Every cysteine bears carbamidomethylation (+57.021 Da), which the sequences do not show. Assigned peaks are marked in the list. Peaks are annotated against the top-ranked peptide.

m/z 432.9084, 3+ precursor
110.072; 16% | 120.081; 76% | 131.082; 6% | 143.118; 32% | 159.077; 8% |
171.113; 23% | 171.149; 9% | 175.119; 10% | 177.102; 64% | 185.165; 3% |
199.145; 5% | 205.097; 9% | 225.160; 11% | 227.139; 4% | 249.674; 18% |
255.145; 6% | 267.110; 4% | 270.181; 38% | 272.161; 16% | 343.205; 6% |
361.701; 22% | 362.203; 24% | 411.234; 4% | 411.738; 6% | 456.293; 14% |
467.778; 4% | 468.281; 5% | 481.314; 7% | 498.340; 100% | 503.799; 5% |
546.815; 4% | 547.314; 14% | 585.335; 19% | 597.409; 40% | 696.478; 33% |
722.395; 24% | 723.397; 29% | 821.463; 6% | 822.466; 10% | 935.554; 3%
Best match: not identified

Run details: Origin (species): Burkholderia sp. H5.7(2011). The sample: strain: SRS-46; genome: SAMN08567954; material: cells; treatment: untreated (no uranium); dose: 0 µM uranium; time: 1 day; medium: 4 M medium with 0.04% yeast extract. The sample was digested using trypsin. Data were collected on Q Exactive.